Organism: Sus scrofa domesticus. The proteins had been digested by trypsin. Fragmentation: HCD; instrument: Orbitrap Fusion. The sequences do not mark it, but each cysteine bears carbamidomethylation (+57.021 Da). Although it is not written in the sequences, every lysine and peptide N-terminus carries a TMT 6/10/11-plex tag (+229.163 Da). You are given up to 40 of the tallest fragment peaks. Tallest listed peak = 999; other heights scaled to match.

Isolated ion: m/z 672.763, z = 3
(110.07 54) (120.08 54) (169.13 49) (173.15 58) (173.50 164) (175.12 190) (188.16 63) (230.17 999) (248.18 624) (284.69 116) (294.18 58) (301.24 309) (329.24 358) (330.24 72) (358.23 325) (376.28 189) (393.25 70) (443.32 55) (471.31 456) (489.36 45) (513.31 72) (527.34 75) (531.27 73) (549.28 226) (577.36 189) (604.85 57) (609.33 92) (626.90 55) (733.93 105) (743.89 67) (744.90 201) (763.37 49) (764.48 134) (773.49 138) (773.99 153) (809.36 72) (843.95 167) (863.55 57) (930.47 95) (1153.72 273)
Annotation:
  175.12 y1
  513.31 y5
  1153.72 y9
  577.36 y9++
  626.90 y10++
  773.49 y13++
  358.23 b1
  471.31 b2
  764.48 b5
  863.55 b6
  330.24 a1
  443.32 a2
  294.18 PPV internal
  393.25 PPVV internal
  230.17 whole tag
  773.99 y13++ M+1
Candidate sequences:
1. QLPPVVPVSKPGALR | 0.90
Modifications: only the fixed ones; Calculated monoisotopic mass: 2015.2661 Da; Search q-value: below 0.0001; Neutral mass: 2015.267 Da